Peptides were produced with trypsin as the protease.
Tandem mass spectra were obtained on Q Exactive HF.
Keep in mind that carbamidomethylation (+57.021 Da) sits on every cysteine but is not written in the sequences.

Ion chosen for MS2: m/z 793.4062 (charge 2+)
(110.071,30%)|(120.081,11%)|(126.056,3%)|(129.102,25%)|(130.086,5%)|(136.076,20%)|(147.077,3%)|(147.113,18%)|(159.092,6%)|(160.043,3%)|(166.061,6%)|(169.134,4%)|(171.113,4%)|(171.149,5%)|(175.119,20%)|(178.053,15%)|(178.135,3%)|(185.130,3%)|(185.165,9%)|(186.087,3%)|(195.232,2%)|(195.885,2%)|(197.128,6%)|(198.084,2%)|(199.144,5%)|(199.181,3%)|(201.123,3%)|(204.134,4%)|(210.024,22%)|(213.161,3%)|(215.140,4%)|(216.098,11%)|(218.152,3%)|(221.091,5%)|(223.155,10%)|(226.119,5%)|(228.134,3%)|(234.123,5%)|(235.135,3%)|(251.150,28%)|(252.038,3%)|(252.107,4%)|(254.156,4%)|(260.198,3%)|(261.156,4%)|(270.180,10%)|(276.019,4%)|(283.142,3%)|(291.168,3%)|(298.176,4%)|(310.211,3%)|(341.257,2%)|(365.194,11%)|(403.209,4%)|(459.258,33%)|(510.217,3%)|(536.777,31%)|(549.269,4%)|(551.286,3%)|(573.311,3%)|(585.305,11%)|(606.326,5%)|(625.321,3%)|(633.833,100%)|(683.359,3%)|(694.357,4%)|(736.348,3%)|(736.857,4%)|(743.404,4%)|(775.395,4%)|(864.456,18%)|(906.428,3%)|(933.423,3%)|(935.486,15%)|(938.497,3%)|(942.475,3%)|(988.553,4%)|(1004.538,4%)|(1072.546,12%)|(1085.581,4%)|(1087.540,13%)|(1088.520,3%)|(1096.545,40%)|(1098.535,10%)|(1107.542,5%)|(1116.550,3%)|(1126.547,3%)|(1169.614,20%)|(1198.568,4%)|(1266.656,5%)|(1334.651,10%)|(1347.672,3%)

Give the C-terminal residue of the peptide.
Arginine, symbol R.

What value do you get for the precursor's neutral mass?
M = (m/z − 1.00728) × 2 = 1584.798 Da.

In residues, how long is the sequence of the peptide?
Number of residues: 15.

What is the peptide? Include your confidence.
YGVPPHAGLAYGLDR 99%

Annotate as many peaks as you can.
imm H = 110.07; imm Y = 136.08; y1 = 175.12; b2 = 221.09; int. PPHA = 403.21; y10²⁺ = 536.78; int. PPHAGL = 573.31; y11²⁺ = 585.31; y12-NH3²⁺ = 625.32; y12²⁺ = 633.83; y13²⁺ = 683.36; y6 = 694.36; y8 = 864.46; y9 = 935.49; y10 = 1072.55; b11 = 1126.55; y11 = 1169.61; y12 = 1266.66